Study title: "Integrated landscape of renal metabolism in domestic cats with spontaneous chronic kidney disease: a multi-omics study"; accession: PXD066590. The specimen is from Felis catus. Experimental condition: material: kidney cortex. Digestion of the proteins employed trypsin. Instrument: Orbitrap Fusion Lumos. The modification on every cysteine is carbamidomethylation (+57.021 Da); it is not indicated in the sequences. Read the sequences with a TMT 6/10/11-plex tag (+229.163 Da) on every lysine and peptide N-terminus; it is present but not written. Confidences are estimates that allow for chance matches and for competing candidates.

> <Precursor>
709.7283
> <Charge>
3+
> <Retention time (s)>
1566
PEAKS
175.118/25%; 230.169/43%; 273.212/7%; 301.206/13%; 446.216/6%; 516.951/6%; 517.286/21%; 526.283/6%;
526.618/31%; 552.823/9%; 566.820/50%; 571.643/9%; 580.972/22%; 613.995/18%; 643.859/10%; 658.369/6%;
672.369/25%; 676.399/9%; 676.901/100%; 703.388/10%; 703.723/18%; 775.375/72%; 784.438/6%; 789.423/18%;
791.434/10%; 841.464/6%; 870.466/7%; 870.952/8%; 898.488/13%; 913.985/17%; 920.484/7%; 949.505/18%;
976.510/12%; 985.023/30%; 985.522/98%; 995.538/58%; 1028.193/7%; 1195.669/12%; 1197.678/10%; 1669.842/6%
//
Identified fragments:
| m/z | ion |
|---|---|
| 175.118 | y1 |
| 784.438 | y6 |
| 841.464 | y7 |
| 898.488 | y8 |
| 995.538 | y9 |
| 676.901 | y10++ |
| 791.434 | y12++ |
| 870.466 | y14++ |
| 913.985 | y15++ |
| 301.206 | b1 |
| 775.375 | b6 |
| 566.820 | b7++ |
| 643.859 | b9++ |
| 672.369 | b10++ |
| 789.423 | b12++ |
| 870.952 | b13++ |
| 920.484 | b14++ |
| 273.212 | a1 |
| 703.723 | parent-H2O+++ |
| 446.216 | internal PGGPH |
| 230.169 | whole tag |
Candidates, best first:
1) ASGTNDKPGGPHYVLR, 0.99
Mods: only the fixed ones; Explained intensity: 60%; Backbone bonds with an ion: 12 of 15; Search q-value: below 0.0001; Taxon: Felis catus; Order taken from the database: G3-T4, N5-D6, P11-H12